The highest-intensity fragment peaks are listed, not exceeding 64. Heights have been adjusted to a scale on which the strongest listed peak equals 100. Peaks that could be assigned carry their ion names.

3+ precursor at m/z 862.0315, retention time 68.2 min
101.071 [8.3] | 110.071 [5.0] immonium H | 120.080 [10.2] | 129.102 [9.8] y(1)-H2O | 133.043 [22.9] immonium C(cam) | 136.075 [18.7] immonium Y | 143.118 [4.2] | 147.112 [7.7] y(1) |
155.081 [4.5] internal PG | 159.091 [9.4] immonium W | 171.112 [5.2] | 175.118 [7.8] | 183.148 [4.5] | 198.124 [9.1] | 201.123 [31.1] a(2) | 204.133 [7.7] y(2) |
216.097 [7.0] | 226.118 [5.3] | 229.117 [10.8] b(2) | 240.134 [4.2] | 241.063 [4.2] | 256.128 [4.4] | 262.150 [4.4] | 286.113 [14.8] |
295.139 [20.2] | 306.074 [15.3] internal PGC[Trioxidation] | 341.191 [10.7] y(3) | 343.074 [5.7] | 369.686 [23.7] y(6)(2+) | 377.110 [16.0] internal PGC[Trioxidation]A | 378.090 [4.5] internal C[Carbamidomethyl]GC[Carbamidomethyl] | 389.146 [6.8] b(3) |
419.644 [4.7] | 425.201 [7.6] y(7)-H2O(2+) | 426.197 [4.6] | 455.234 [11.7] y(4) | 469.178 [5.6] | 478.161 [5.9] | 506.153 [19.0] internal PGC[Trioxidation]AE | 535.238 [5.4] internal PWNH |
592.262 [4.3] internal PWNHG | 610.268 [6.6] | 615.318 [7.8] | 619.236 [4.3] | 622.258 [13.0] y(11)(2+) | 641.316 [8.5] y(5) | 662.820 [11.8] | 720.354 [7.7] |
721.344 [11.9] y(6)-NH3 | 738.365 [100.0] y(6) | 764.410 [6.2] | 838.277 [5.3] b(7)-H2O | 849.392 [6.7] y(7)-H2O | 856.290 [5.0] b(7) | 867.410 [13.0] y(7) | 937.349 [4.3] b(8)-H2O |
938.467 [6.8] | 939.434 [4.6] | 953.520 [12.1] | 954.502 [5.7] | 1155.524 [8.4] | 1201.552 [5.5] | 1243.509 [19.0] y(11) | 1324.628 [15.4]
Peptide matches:
1. DLC[Carbamidomethyl]GC[Carbamidomethyl]YSVSSVLPGC[Trioxidation]AEPWNHGK | 85%
Calculated monoisotopic mass: 2583.0828 Da | Explained intensity: 64% | Neutral mass: 2583.073 Da

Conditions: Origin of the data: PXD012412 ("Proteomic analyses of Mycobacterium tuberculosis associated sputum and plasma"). The study covers Mycobacterium tuberculosis and Homo sapiens. Recorded for this sample: extract: FASP tryptic digest. Digestion enzyme: trypsin. Fragmentation by HCD; spectra measured on Q Exactive.